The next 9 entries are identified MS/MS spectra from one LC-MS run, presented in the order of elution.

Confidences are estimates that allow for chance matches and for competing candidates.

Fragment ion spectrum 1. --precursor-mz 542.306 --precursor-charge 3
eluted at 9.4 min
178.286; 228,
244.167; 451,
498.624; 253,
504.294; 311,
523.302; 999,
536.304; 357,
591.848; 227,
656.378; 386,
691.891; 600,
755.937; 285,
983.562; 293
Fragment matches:
- 691.891: y13 2+
- 244.167: y2
- 656.378: y12 2+
- 536.304: precursor-H2O 3+
- 983.562: y9
- 591.848: y11 2+
Peptide candidates: {"K[GG]AEAKPKDEAAKPK": "strong, 90%"}
Formula: C70H121N21O23
Matched intensity: 53%
Protein match: Titin (Ttn, A2ASS6)

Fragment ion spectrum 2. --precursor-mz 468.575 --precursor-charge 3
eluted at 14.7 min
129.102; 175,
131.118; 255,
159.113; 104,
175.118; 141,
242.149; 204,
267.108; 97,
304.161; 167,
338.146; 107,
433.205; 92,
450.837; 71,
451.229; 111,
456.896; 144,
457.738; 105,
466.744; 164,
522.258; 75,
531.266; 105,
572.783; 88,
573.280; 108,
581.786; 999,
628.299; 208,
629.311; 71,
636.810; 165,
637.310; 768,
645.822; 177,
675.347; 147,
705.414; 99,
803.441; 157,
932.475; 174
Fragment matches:
- 581.786: y8 2+
- 637.310: y9-NH3 2+
- 242.149: b2
- 645.822: y9 2+
- 932.475: y6
- 304.161: y2
- 636.810: y9-H2O 2+
- 466.744: y6 2+
- 803.441: y5
- 675.347: y4
- 175.118: y1
- 573.280: y8-NH3 2+
- 531.266: y7 2+
- 457.738: y6-H2O 2+
- 433.205: y3
- 572.783: y8-H2O 2+
- 522.258: y7-H2O 2+
Peptide candidates: {"LQTEEKK[GG]EER": "strong, 90%", "LQTEEK[GG]KEER": "very weak, 5%"}
The site of the modification is ambiguous.
Formula: C57H98N18O23
Matched intensity: 73%
Protein match: Titin (Ttn, A2ASS6)

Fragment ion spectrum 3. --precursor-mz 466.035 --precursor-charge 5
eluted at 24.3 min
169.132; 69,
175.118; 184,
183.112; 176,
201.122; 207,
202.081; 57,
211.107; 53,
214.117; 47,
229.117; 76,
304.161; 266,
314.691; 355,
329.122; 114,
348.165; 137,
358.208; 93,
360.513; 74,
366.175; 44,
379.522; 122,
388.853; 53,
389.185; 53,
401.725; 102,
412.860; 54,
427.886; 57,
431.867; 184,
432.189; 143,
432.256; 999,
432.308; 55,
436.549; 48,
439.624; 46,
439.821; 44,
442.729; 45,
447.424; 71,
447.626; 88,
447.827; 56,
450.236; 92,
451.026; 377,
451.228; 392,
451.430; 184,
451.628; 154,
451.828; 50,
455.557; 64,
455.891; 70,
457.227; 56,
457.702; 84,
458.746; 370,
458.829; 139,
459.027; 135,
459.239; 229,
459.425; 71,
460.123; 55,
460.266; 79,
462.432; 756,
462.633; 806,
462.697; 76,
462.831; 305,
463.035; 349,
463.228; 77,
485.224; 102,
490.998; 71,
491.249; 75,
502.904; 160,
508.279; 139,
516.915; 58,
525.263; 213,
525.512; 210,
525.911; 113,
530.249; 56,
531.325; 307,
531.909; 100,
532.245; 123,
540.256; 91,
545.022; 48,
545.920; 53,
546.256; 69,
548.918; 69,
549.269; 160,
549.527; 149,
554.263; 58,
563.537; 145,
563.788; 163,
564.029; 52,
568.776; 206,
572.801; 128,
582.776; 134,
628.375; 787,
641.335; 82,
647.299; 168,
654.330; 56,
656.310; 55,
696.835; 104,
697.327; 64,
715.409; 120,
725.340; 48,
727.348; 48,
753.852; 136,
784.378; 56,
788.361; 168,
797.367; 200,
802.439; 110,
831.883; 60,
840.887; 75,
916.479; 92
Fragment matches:
- 432.256: y3
- 462.633: precursor-NH3 5+
- 628.375: y5
- 462.432: precursor-H2O 5+
- 458.746: y8 2+
- 314.691: y5 2+
- 463.035: precursor-NH3 5+ M+2
- 531.325: y4
- 462.831: precursor-NH3 5+ M+1
- 304.161: y2
- 201.122: a2
- 797.367: b12-H2O 2+
- 175.118: y1
- 647.299: b9-H2O 2+
- 563.788: y10-H2O 2+
- 508.279: y9 2+
- 348.165: b3-H2O
- 753.852: b11-H2O 2+
- 582.776: b8-H2O 2+
- 572.801: y10 2+
- 715.409: y6
- 802.439: y7
- 696.835: b10-H2O 2+
- 401.725: y7 2+
- 485.224: b4-H2O
- 358.208: y6 2+
- 916.479: y8
- 450.236: y8-NH3 2+
- 641.335: y11 2+
- 229.117: b2
- 840.887: b13-H2O 2+
- 697.327: b10-NH3 2+
- 202.081: internal NS
- 427.886: y11 3+
- 654.330: y15 3+
- 656.310: b9 2+
- 211.107: b2-H2O
- 214.117: internal VN
- 366.175: b3
Peptide candidates: {"EVHHK[GG]NWHEVNSSPVKER": "very strong, 99%"}
Formula: C100H152N34O31
Matched intensity: 57%
Protein match: Myomesin 2 (Myom2, Q14BI5)

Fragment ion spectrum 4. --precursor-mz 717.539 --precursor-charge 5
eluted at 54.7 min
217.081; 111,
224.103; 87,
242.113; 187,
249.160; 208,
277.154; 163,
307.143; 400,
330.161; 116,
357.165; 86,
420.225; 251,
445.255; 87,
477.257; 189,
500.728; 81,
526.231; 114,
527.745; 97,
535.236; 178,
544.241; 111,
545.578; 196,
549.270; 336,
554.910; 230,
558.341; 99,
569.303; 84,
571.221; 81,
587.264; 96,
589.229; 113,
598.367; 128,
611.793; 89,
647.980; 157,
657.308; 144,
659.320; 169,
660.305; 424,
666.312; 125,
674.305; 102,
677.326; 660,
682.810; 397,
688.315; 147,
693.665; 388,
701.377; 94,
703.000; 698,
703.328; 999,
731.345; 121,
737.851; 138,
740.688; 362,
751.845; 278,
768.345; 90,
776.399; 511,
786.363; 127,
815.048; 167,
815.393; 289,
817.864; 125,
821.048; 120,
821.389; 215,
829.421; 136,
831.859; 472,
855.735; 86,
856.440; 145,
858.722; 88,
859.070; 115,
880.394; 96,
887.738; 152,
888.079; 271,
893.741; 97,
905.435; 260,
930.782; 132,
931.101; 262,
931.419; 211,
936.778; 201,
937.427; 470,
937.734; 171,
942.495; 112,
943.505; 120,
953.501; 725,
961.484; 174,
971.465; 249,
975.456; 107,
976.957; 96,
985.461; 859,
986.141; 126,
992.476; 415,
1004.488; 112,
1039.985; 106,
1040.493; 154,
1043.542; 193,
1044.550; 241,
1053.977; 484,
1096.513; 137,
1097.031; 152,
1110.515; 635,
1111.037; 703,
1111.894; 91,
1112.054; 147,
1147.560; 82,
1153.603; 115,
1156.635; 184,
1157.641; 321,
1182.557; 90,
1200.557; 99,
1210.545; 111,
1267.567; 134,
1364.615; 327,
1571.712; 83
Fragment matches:
- 703.328: b17 3+ M+1
- 985.461: b16 2+
- 703.000: b17 3+
- 677.326: y5
- 1110.515: b18 2+
- 776.399: y6
- 1053.977: b17 2+
- 831.859: b13 2+
- 660.305: y5-NH3
- 992.476: y8
- 307.143: y2
- 682.810: y12 2+
- 740.688: b18 3+
- 549.270: y4
- 1364.615: y12
- 751.845: b12 2+
- 905.435: y7
- 420.225: y3
- 554.910: b13 3+
- 821.389: b21 3+ M+1
- 249.160: internal YL-CO
- 936.778: b24 3+
- 242.113: internal PGS
- 961.484: y17 2+
- 659.320: y5-H2O
- 277.154: internal YL
- 657.308: b16 3+
- 1267.567: y11
- 821.048: b21 3+
- 330.161: y5-H2O 2+
- 589.229: internal PGSMSE
- 1210.545: y10
- 217.081: internal ES
- 975.456: y8-NH3
- 674.305: b11-H2O 2+
- 558.341: internal PPLHI
- 893.741: b23 3+
- 587.264: b14 3+
- 880.394: b14 2+
- 976.957: b16-NH3 2+
- 445.255: internal PPLH
- 224.103: internal PGS-H2O
Peptide candidates: {"RESEKENYLSEHC[Carbamidomethyl]PPLHIPGSMSEVQELC[Carbamidomethyl]K": "very strong, 99%"}
Formula: C151H239N43O52S3
Matched intensity: 55%
Protein match: Troponin I, fast skeletal muscle (Tnni2, P13412)

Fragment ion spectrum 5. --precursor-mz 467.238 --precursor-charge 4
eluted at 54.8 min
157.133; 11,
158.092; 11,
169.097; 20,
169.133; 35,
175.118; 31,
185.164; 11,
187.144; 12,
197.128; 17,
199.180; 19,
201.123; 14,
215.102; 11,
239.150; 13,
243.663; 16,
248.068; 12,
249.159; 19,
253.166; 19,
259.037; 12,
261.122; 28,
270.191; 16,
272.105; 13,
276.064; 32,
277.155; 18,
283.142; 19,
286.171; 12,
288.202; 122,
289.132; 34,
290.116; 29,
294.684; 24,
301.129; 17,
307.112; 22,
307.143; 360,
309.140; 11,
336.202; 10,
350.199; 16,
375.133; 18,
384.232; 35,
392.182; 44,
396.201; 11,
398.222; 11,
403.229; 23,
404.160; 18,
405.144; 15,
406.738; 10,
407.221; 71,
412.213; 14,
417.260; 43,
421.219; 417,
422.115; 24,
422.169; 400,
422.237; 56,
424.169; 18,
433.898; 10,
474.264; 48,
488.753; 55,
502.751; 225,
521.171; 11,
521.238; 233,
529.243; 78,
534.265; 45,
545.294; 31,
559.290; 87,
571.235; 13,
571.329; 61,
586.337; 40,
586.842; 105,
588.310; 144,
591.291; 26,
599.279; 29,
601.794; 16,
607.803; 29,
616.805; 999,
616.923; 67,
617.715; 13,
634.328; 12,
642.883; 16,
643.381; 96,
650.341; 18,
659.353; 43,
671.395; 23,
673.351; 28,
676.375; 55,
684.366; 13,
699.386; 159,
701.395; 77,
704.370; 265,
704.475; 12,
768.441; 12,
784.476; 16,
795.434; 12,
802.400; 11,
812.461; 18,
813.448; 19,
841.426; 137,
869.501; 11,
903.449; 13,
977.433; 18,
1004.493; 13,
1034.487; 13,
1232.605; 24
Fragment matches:
- 616.805: b10 2+
- 421.219: b7 2+
- 422.169: y3
- 307.143: y2
- 704.370: b6
- 521.238: y4
- 502.751: b8 2+
- 841.426: b7
- 559.290: b9 2+
- 529.243: internal HYLD
- 676.375: a6
- 534.265: b4
- 392.182: internal YLD
- 289.132: y2-H2O
- 276.064: internal DC[Carbamidomethyl]
- 290.116: y2-NH3
- 607.803: b10-H2O 2+
- 673.351: b11 2+
- 261.122: y4 2+
- 591.291: b5
- 1232.605: b10
- 249.159: internal YL-CO
- 375.133: internal VDC[Carbamidomethyl]
- 277.155: internal YL
- 404.160: y3-H2O
- 301.129: internal HY
- 405.144: y3-NH3
- 412.213: b7-H2O 2+
- 239.150: b2-NH3
- 1004.493: b8
- 634.328: y5
- 248.068: internal DC[Carbamidomethyl]-CO
- 215.102: internal VD
Peptide candidates: {"VRYDGIHYLDIVDC[Carbamidomethyl]K": "very strong, 99%"}
Formula: C83H128N22O25S
Matched intensity: 65%
Protein match: Titin (Ttn, A2ASS6)

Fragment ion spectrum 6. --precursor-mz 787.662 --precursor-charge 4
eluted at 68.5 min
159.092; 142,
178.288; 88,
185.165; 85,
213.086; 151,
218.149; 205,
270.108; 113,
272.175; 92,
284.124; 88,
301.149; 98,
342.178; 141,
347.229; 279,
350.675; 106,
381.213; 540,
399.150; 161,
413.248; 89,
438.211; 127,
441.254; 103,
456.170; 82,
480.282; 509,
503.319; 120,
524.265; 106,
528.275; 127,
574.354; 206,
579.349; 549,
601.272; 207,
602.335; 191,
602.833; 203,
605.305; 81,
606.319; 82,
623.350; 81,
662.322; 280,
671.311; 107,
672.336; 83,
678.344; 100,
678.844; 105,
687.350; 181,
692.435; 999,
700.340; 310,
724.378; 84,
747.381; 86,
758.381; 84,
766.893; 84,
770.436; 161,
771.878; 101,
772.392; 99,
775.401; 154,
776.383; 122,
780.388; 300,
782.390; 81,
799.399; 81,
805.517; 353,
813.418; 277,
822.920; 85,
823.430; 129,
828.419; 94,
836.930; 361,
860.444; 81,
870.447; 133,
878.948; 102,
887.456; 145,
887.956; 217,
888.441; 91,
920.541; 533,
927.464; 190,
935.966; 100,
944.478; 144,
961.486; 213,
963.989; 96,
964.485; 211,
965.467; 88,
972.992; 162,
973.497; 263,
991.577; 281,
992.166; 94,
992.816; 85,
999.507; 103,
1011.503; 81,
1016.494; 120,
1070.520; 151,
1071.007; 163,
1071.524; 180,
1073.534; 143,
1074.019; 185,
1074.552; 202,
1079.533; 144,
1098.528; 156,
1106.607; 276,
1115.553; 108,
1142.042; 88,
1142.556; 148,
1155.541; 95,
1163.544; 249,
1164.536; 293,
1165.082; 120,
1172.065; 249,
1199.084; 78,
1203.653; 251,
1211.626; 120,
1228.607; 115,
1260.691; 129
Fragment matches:
- 692.435: y6
- 579.349: y5
- 381.213: y3
- 920.541: y8
- 480.282: y4
- 836.930: b14 2+
- 805.517: y7
- 700.340: b6
- 780.388: b13 2+
- 991.577: y9
- 813.418: b7
- 1106.607: y10
- 973.497: b17 2+ M+1
- 1203.653: y11
- 1172.065: b21 2+
- 1163.544: b21-NH3 2+
- 887.956: y16 2+
- 964.485: b17-NH3 2+
- 601.272: b5
- 218.149: y2
- 602.833: y11 2+ M+1
- 602.335: y11 2+
- 927.464: b8
- 687.350: b12 2+
- 972.992: b17 2+
- 399.150: internal PDAD
- 1098.528: b10
- 213.086: internal PD
- 1070.520: b19-NH3 2+
- 887.456: b15 2+
- 944.478: b16 2+
- 159.092: immonium W
- 1260.691: y12
- 438.211: b4
- 1228.607: b22 2+
- 270.108: internal GPD
- 350.675: b6 2+
- 678.844: b12-NH3 2+
- 878.948: b15-NH3 2+
- 771.878: b13-NH3 2+
- 935.966: b16-NH3 2+
- 678.344: b12-H2O 2+
- 301.149: b3
- 963.989: b17-H2O 2+
- 828.419: b14-NH3 2+
- 284.124: b3-NH3
- 605.305: b11-NH3 2+
Peptide candidates: {"KGDHYVLNGNKFWITNGPDADILVVYAK": "very strong, 99%"}
Formula: C146H219N37O41
Matched intensity: 62%
Protein match: Isovaleryl-CoA dehydrogenase, mitochondrial (Ivd, Q9JHI5)

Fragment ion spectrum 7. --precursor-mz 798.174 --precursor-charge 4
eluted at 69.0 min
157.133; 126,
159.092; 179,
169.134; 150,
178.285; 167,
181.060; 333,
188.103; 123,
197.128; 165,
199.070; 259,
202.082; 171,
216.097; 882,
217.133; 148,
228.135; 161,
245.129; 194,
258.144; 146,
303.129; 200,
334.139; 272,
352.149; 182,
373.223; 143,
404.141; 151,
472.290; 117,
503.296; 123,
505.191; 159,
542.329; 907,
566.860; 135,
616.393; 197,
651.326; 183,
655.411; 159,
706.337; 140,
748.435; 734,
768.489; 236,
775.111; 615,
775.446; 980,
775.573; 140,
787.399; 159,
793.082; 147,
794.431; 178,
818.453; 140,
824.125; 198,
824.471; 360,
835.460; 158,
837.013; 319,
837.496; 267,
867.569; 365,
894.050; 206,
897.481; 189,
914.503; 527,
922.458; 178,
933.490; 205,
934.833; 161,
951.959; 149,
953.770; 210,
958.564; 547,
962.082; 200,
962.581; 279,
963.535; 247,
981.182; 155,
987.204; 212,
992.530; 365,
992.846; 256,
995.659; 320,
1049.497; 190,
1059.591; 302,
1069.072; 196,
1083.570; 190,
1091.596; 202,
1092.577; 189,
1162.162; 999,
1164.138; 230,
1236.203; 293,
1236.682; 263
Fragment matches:
- 1162.162: y22 2+
- 775.446: y22 3+ M+1
- 542.329: y5
- 216.097: b2
- 775.111: y22 3+
- 867.569: y8
- 995.659: y9
- 837.013: y16 2+
- 962.581: y18 2+ M+1
- 199.070: b2-NH3
- 768.489: y7
- 303.129: b3
- 962.082: y18 2+
- 824.125: y23 3+
- 616.393: y11 2+
- 651.326: internal PTAMHI
- 655.411: y6
- 404.141: internal SSND
- 258.144: y2-NH3
- 566.860: y10 2+
- 188.103: a2
Peptide candidates: {"SQSSNDTFPTAMHIAAAVEVHKVLLPGLQK": "strong, 90%"}
Formula: C141H229N39O43S
Matched intensity: 42%
Protein match: Fumarate hydratase, mitochondrial (Fh, P97807)

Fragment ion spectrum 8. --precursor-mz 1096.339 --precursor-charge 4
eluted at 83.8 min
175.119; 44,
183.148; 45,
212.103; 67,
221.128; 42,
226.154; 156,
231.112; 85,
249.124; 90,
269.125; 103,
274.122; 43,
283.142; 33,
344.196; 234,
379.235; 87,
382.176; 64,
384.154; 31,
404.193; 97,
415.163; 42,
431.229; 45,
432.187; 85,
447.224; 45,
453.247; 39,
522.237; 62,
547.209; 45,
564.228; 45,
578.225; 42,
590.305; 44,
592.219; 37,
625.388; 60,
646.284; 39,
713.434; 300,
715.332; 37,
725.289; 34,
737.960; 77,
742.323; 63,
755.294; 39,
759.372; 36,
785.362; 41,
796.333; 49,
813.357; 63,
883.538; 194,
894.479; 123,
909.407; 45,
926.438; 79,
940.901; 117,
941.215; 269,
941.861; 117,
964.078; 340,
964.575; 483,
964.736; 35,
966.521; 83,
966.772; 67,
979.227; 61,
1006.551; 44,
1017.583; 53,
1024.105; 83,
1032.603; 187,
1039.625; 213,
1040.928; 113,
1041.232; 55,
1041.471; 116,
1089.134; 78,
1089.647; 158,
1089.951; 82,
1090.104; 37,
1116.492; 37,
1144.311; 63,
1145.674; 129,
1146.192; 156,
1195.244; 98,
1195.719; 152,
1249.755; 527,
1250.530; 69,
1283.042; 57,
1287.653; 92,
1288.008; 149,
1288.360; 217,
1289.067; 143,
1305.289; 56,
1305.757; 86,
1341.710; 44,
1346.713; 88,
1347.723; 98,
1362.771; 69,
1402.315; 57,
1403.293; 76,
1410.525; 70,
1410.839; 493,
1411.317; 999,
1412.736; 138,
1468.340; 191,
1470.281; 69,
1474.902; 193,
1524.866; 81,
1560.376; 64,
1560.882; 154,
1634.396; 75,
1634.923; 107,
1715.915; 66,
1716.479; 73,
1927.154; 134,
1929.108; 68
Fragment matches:
- 1249.755: y12
- 1410.839: y26 2+
- 964.575: y9-H2O
- 964.078: y18 2+
- 713.434: y6
- 344.196: b3-H2O
- 1039.625: y10
- 883.538: y8
- 1474.902: y14
- 1468.340: y27 2+
- 1032.603: y19 2+
- 226.154: internal PK
- 1560.882: y29 2+ M+1
- 1927.154: y18
- 1145.674: y21 2+
- 269.125: internal PNG
- 1195.244: y22 2+
- 249.124: b2
- 231.112: b2-H2O
- 432.187: internal PNGY
- 1024.105: y19-NH3 2+
- 1524.866: y28 2+
- 1089.134: y20 2+
- 737.960: y14 2+
- 212.103: internal PN
- 382.176: internal YFA
- 1560.376: y29 2+
- 742.323: internal PNGYYF
- 522.237: b4
- 979.227: y27 3+
- 625.388: y12 2+
- 1402.315: y26-NH3 2+
- 1305.289: y24 2+
- 447.224: internal FAID
- 175.119: y1
- 274.122: internal LC[Carbamidomethyl]
- 221.128: a2
- 453.247: internal PNLQ
- 1116.492: b9
- 715.332: b6-H2O
- 384.154: internal GYY
Peptide candidates: {"FTLC[Carbamidomethyl]PNGYYFAIDPNGYVLLHPNLQPKPIGVGIPTINLR": "very strong, 99%"}
Formula: C206H313N51O53S
Matched intensity: 50%
Protein match: Voltage-dependent calcium channel subunit alpha-2/delta-1 (Cacna2d1, O08532)

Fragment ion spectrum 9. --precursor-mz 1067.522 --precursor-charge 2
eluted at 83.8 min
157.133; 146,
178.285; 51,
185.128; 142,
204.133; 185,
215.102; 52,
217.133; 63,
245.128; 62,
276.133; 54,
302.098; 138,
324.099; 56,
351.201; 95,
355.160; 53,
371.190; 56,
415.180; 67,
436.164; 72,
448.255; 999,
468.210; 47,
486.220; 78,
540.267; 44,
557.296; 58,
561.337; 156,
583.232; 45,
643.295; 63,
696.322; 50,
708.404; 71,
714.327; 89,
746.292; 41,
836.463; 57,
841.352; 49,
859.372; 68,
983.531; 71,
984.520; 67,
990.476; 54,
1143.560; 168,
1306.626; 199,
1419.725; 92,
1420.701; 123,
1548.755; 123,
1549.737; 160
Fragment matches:
- 448.255: y4
- 1306.626: y10
- 204.133: y2
- 1143.560: y9
- 561.337: y5
- 157.133: a2
- 185.128: b2
- 302.098: internal ADD
- 1548.755: y12
- 351.201: y3
- 714.327: b7
- 486.220: b5
- 436.164: internal C[Carbamidomethyl]FQ
- 708.404: y6
- 983.531: y8
- 415.180: internal LADD
- 217.133: internal PF-CO
- 245.128: internal PF
- 836.463: y7
- 371.190: b4
- 324.099: internal YC[Carbamidomethyl]
- 276.133: internal FQ
- 990.476: b9
- 215.102: internal DV
- 696.322: b7-H2O
- 468.210: b5-H2O
- 583.232: internal C[Carbamidomethyl]FQF
Peptide candidates: {"ALADDVELYC[Carbamidomethyl]FQFLPFGK isolated at M+1": "strong, 90%"}
Formula: C101H145N21O28S
Matched intensity: 80%

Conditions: Sampled organism(s): Mus musculus. Conditions of this sample: material: tibialis anterior muscle (pooled); extract: diGly (K-ε-GG) ubiquitin remnant peptide enrichment. Proteins were digested with trypsin. Note that the data were acquired on Orbitrap Fusion Lumos with HCD fragmentation.